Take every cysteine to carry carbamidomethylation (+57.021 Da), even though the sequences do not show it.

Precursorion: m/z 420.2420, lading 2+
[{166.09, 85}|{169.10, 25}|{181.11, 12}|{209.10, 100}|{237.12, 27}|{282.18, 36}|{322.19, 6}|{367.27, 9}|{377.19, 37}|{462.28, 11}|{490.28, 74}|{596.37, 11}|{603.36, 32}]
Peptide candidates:
  HAPAILAF: more likely than not, 80%
  HAPALLAF: less likely, 20%
Leucine and isoleucine cannot be told apart here.
Assignments (top candidate):
166.09 → y_1
237.12 → y_2
209.10 → b_2
377.19 → b_4
490.28 → b_5
603.36 → b_6
181.11 → a_2
462.28 → a_5
169.10 → internal-AP
282.18 → internal-PAI

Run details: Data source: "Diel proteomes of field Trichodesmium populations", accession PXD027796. Hand-picked colonies rinsed in filtered seawater, collected on 0.2 µm filters and flash frozen; SDS protein extraction, tube-gel trypsin digestion; 4 h C18 nanoLC gradient on a Q Exactive HF, MS1 m/z 380-1280, data-dependent acquisition. Recorded for this sample: organism: Trichodesmium; material: colonies of mixed morphology; setting: open ocean surface, subtropical Atlantic; extract: SDS protein extract, tryptic digest. Protease: trypsin. Instrument = Q Exactive HF.